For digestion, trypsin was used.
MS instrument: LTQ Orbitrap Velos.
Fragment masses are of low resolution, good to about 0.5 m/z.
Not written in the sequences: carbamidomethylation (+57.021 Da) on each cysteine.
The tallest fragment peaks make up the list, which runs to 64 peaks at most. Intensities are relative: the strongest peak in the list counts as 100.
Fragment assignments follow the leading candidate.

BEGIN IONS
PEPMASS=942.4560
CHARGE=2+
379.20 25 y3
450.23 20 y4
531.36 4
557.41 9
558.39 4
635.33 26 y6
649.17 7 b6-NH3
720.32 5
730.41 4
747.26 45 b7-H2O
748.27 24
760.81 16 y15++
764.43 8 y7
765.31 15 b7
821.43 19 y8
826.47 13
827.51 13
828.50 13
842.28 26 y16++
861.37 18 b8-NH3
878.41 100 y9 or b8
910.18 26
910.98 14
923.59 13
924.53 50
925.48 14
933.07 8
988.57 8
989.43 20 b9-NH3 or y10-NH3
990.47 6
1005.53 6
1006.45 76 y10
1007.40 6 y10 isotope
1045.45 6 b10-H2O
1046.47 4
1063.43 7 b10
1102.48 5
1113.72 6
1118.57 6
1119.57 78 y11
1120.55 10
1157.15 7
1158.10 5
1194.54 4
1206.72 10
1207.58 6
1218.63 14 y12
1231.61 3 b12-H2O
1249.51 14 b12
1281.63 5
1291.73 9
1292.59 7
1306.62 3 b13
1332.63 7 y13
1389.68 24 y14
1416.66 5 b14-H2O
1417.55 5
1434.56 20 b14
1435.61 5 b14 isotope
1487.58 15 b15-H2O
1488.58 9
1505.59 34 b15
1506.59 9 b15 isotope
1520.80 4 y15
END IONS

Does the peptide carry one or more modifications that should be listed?
Yes. To report: a heavy SILAC label on R18.

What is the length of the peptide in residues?
It contains 18 residues.

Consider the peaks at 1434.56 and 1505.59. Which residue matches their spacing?
The interval measures 71.03 and matches alanine (A), residue mass 71.04.

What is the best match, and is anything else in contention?
EAYMGNVLQGGEGQAPTR[Label:13C(6)]
Conf.: 99%

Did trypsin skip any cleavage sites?
No, none.

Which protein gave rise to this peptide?
Acetyl-CoA acetyltransferase, mitochondrial (ACAT1, P24752), residues 88 to 105.

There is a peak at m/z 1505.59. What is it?
That peak, m/z 1505.59, is b15: the first 15 residues (EAYMGNVLQGGEGQA), charge 1+.

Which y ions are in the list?
y3, y4, y6, y7, y8, y10, y11, y12, y13, y14, y15 and y16.